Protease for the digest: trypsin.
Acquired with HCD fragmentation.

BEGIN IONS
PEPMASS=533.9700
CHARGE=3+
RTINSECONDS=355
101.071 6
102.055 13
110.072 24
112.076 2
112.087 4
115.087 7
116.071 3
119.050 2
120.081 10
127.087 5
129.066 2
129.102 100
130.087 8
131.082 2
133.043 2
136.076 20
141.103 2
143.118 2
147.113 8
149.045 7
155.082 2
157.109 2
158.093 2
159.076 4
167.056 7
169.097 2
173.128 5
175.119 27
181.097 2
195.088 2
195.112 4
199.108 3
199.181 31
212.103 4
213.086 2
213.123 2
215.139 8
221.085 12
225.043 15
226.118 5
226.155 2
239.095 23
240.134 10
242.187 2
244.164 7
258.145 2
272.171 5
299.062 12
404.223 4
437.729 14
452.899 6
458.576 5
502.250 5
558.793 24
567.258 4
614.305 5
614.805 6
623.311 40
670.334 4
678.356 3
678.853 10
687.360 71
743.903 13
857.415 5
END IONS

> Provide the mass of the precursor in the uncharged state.
1598.888 Da = 3 × (m/z − 1.00728).

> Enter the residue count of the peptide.
13 amino acid residues.

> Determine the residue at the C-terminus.
Arginine, symbol R.

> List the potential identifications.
{"LIKELEGQRETQR": "90%"}

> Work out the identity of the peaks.
Imm-Q at 101.07, Imm-E at 102.06, Imm-R-NH3 at 112.09, y1-H2O at 157.11, y1-NH3 at 158.09, y1 at 175.12, a2 at 199.18, y3 at 404.22, y7++ at 437.73, y11+++ at 458.58, y8++ at 502.25, y9++ at 558.79, y10-H2O++ at 614.31, y10-NH3++ at 614.81, y10++ at 623.31, y11-H2O++ at 678.36, y11-NH3++ at 678.85, y11++ at 687.36, y12++ at 743.90, y7-NH3 at 857.42